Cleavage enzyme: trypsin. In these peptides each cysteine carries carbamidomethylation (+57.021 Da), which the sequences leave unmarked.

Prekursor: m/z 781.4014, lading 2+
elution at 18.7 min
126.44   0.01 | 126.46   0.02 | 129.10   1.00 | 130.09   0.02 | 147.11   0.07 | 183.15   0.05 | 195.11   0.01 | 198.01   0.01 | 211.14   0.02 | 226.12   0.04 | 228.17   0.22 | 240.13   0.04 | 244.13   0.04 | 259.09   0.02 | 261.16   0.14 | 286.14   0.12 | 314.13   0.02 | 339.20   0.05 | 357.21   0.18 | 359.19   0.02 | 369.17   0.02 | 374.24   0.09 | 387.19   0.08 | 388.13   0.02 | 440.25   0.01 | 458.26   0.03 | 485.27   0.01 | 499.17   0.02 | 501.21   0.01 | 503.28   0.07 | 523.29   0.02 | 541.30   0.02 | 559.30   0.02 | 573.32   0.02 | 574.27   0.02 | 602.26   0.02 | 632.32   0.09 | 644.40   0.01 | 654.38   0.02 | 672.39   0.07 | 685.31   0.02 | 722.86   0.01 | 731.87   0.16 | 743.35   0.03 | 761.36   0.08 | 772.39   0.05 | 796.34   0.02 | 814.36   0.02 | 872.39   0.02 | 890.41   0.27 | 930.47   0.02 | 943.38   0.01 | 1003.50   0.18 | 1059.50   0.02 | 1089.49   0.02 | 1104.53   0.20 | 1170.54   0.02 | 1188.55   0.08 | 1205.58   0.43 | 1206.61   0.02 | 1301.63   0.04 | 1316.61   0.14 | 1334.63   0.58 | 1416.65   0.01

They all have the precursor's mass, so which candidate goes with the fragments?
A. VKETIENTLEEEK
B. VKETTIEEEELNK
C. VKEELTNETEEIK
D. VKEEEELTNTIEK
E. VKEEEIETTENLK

Answer: B (VKETTIEEEELNK).

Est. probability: 0.99
Fragment ions:
129.10 y1-H2O
130.09 y1-NH3
147.11 y1
211.14 b2-NH3
228.17 b2
244.13 y2-NH3
259.09 int(EE)
261.16 y2
339.20 b3-H2O
357.21 b3
359.19 int(KET)
374.24 y3
388.13 int(EEE)
440.25 b4-H2O
458.26 b4
485.27 y4-H2O
503.28 y4
541.30 b5-H2O
559.30 b5
632.32 y5
644.40 a6
654.38 b6-H2O
672.39 b6
722.86 y12-H2O 2+
731.87 y12 2+
743.35 y6-H2O
761.36 y6
772.39 prec-H2O 2+
872.39 y7-H2O
890.41 y7
930.47 b8
1003.50 y8
1104.53 y9
1170.54 b10-H2O
1188.55 b10
1205.58 y10
1301.63 b11
1316.61 y11-H2O
1334.63 y11